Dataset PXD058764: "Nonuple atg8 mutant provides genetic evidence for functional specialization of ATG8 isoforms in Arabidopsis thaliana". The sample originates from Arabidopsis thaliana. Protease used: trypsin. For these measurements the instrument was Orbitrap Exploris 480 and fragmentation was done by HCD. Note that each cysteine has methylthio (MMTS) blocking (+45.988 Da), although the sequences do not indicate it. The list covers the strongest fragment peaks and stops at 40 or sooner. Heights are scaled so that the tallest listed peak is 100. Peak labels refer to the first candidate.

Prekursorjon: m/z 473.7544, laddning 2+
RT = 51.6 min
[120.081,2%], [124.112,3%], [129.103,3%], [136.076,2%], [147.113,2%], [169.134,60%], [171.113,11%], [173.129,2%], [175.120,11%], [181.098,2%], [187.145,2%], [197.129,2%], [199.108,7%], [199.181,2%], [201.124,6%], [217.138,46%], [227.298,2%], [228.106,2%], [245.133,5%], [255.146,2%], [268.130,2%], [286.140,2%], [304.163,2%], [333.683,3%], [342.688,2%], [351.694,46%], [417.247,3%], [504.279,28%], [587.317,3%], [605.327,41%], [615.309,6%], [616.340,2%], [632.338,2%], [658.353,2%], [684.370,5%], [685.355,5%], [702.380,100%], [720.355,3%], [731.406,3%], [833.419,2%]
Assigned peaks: y1 +R (175.120), y2 +E (304.163), y3 +L (417.247), y4 +S (504.279), y5 +T (605.327), y6 +P (702.380), y6++ (351.694), y7 +M (833.419), b2 +LM (245.133), y5-H2O (587.317), y6-H2O (684.370), y6-NH3 (685.355), y6-H2O++ (342.688), a2 (217.138), internal-PT-CO (171.113), internal-SL-CO (173.129), internal-PT-H2O (181.098), internal-PT (199.108), internal-SL (201.124), internal-PTS-H2O (268.130), internal-PTS (286.140)
Proposed sequence: LMPTSLER
Posterior probability: 99%
Other candidates: none found
Chemical formula: C40H71N11O13S | Intensity explained: 76% | Bonds covered: 7 of 7 | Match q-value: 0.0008 | Order taken from the database: none